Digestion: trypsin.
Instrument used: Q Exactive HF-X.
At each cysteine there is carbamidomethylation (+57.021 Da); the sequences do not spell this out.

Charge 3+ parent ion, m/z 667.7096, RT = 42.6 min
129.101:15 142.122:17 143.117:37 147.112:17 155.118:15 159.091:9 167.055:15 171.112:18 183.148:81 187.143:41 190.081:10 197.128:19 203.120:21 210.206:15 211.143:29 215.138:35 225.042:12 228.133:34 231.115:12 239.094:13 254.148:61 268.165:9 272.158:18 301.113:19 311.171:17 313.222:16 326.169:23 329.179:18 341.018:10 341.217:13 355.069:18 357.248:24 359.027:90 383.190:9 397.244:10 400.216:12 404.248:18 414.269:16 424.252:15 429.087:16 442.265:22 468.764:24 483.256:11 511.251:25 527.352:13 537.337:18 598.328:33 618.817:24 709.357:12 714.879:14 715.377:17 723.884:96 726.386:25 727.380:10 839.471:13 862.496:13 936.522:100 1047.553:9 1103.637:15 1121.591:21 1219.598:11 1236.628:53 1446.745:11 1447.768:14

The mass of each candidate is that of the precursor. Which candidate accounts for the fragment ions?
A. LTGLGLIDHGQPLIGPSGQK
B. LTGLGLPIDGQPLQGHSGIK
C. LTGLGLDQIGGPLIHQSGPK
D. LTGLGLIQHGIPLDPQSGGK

The answer is B, LTGLGLPIDGQPLQGHSGIK. Matched b and y fragment ions: 6 for A, 14 for B, 6 for C and 7 for D.

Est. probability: 99%
Fragment annotation:
129.10 → y1-H2O
143.12 → internal GL-CO
147.11 → y1
171.11 → internal GL
183.15 → internal LP-CO
187.14 → a2
197.13 → b2-H2O
211.14 → internal LP
215.14 → b2
228.13 → internal GLG
254.15 → b3-H2O
268.17 → internal GLP
272.16 → b3
301.11 → internal DGQ
326.17 → internal PID
329.18 → internal TGLG
341.22 → internal GLGL
383.19 → internal PIDG
404.25 → y4
414.27 → a5
424.25 → b5-H2O
442.27 → b5
468.76 → y9++
511.25 → internal PIDGQ
537.34 → b6-H2O
598.33 → y6
618.82 → y12++
709.36 → y7-NH3
714.88 → y14-H2O++
715.38 → y14-NH3++
723.88 → y14++
726.39 → y7
839.47 → y8
862.50 → b9-H2O
936.52 → y9
1047.55 → y10-NH3
1121.59 → y11
1219.60 → y12-NH3
1236.63 → y12